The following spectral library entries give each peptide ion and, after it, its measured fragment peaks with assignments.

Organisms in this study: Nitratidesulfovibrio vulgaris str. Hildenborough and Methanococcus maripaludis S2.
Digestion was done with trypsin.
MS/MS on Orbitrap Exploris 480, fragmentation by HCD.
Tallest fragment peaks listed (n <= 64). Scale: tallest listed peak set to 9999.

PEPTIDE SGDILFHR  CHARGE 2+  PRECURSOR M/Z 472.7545
673.402	9999
643.427	9527
560.318	8700
175.120	8236 y1
774.469	7028
459.311	6451
455.264	5812
143.118	4989
104.053	4430
447.232	4096
572.390	3987
387.737	3929
272.161	3082
260.088	2772 b3
302.156	2741
454.280	2433
572.325	2375 y4
171.113	2213
373.190	2070
786.487	2050
459.243	1810 y3
199.181	1761
322.217	1611
131.082	1553
257.133	1422
159.077	1398
685.414	1308 y5
129.103	1169
345.183	1070
442.276	1035
227.177	1014
158.093	886 y1-17
271.179	878
201.124	858
286.699	828
312.179	826 y2
203.085	797
358.211	769
491.211	756
185.093	736
564.311	722
175.090	719
543.286	702
298.176	698
145.061	697 b2
800.457	655
157.134	649
412.258	645
242.153	628
159.091	608
227.142	603
303.217	575
280.169	575
110.071	573 imm(H)
185.128	555
857.482	527
315.202	525
120.081	518 imm(F)
385.248	487
147.113	474
467.245	471
117.066	459 a2
268.658	439
402.284	432
Chance of being right: 0.99

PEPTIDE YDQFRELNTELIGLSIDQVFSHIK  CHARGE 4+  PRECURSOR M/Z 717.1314
136.076	9999 imm(Y)
838.502	9877
973.516	8100 y8
725.417	7792
957.524	6552 y17^2+
750.440	5854
672.375	5800 y12^2+
631.363	5678 y5
1173.636	5580 y10
120.081	5449 imm(F)
857.485	4775
922.007	4704
728.912	4228 y13^2+
730.431	3684 y6
1343.738	3610 y12
749.934	3413
1013.662	3408
587.323	3303 y10^2+
1174.621	3278
999.533	3222
1014.651	3076
419.754	2986
957.025	2978
484.289	2961 y4
129.103	2934 y1-18
1296.600	2832 b10
855.485	2824
1066.494	2802 b8
279.098	2678 b2
648.795	2639 b10^2+
856.984	2573
692.919	2497
1086.599	2484 y9
785.457	2450 y14^2+
728.492	2409
199.182	2362
942.599	2322
101.072	2269 imm(Q)
692.427	2259
951.588	2207
640.287	2160 b10-17^2+
251.104	2146 a2
102.055	2095 imm(E)
173.129	2086 int LS-28
1070.569	2044
1344.711	2032
921.504	2019
629.410	1992
943.618	1880
143.119	1828
575.272	1826 b9-18^2+
952.458	1798 b7
639.794	1778 b10-18^2+
1126.745	1743
1127.731	1711
841.492	1706
284.199	1658 int LIG
476.297	1658
316.115	1612
799.977	1586
1014.067	1555 y18^2+
375.732	1551
258.146	1542 int GLS
201.124	1540 int LS
Chance of being right: 0.99

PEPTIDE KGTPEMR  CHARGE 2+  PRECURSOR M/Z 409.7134
690.325	9999 y6
532.255	5161 y4
129.102	3032
401.201	2634 prec-17^2+
306.160	2407 y2
633.303	1922 y5
672.314	1626 y6-18
400.708	1553 prec-18^2+
392.196	1063
175.119	742 y1
186.123	684 b2
169.097	647 b2-17
646.299	577
266.631	550 y4^2+
515.228	549 y4-17
700.308	497
270.145	481 b3-17
101.107	445 a1
287.172	424 b3
589.276	382
336.662	332 y6-18^2+
615.292	330 y5-18
435.202	290 y3
513.266	268 b5
227.102	253 int PE
379.186	235
308.150	216 y5-18^2+
141.102	215
289.133	213 y2-17
387.700	199
168.113	191 b2-18
185.129	179
495.257	178 b5-18
391.701	161
102.092	155
158.092	153 y1-17
269.162	148 b3-18
226.119	148
225.133	147
317.155	146 y5^2+
159.076	128 int GT
496.243	126 b5-17
516.225	126
383.682	114
224.139	104
Chance of being right: 0.99